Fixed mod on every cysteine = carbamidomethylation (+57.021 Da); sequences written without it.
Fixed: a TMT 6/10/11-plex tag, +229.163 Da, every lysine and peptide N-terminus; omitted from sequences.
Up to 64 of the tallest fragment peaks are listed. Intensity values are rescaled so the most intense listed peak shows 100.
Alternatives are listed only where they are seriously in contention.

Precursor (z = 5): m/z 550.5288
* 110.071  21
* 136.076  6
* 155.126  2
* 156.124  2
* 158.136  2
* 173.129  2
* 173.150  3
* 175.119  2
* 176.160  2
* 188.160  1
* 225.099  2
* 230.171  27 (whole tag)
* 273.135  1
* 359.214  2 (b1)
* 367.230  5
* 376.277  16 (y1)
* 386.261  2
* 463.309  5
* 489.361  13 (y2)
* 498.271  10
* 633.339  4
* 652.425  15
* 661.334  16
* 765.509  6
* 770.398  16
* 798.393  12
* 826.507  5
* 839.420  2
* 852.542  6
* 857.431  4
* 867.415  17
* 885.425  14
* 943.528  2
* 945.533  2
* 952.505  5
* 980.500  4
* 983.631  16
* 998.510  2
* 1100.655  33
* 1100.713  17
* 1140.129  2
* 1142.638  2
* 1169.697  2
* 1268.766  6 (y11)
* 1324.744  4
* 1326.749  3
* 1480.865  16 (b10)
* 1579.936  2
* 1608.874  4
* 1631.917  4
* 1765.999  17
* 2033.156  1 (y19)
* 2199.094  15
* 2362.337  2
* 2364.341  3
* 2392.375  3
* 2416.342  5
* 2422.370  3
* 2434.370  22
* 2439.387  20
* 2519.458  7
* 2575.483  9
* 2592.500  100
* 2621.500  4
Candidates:
1. EKPQANVPSALPSLPAGSGLK 90%
Modifications: only the fixed ones
Formula: C115[13C]12H213N28[15N]3O35
Theoretical neutral mass: 2747.6154 Da
Precursor mass error: -2.8 ppm
Organism: Homo sapiens
Precursor neutral mass: 2747.608 Da
Order taken from the database: P3-A10, L11-G19

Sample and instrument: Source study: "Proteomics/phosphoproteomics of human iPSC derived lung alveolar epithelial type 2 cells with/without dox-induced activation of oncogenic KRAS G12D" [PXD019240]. Source organism: Homo sapiens. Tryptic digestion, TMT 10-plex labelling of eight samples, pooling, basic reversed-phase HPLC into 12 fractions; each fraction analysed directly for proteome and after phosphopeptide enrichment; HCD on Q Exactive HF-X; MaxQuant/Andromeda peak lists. Sample conditions: strain: iPSC line with NKX2-1 GFP and SFTPC tdTomato reporters; material: iPSC-derived alveolar epithelial type 2 cells; genotype: doxycycline-inducible KRAS G12D in AAVS1; extract: whole proteome; tmt mix: doxycycline vs vehicle. The digestion used trypsin. Measured on Q Exactive HF-X. The peak lists were processed by MaxQuant, which moves fragments of known charge to their 1+ m/z.